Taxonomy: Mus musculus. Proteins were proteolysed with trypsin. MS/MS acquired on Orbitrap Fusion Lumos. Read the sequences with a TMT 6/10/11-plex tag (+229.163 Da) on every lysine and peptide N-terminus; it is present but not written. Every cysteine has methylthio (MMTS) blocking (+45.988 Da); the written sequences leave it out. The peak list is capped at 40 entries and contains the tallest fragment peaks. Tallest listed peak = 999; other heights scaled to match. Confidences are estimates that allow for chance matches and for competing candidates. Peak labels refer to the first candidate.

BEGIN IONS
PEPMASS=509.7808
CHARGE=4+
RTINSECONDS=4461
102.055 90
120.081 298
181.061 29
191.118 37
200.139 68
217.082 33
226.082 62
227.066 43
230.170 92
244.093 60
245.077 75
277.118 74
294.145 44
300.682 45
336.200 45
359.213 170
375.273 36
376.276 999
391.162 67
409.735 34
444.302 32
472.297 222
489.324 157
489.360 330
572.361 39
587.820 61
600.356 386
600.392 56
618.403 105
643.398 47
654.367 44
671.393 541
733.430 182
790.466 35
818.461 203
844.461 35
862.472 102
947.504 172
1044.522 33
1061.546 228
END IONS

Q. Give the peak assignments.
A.
y1: 376.276
y2: 489.360
y3: 618.403
y4: 733.430
y5: 862.472
b1: 359.213
b2: 472.297
b3: 600.356
b4: 671.393
b5: 818.461
b6: 947.504
b7: 1061.546
y3-H2O: 600.392
y5-H2O: 844.461
b4-NH3: 654.367
b7-NH3: 1044.522
a2: 444.302
a3: 572.361
a4: 643.398
a5: 790.466
ED-CO internal: 217.082
EN-H2O internal: 226.082
ED-H2O internal: 227.066
EN internal: 244.093
ED internal: 245.077
FE internal: 277.118
FEN internal: 391.162
imm. E: 102.055
imm. F: 120.081
intact tag: 230.170

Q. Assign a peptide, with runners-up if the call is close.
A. ELQAFENIEDEIK
Conf.: almost certain, 99%

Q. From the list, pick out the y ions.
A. y1, y2, y3, y4 and y5.

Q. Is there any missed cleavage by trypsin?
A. Missed sites: 0.

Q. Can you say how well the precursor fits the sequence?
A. Referenced to the computed m/z of 509.7793, the error is +3.0 ppm.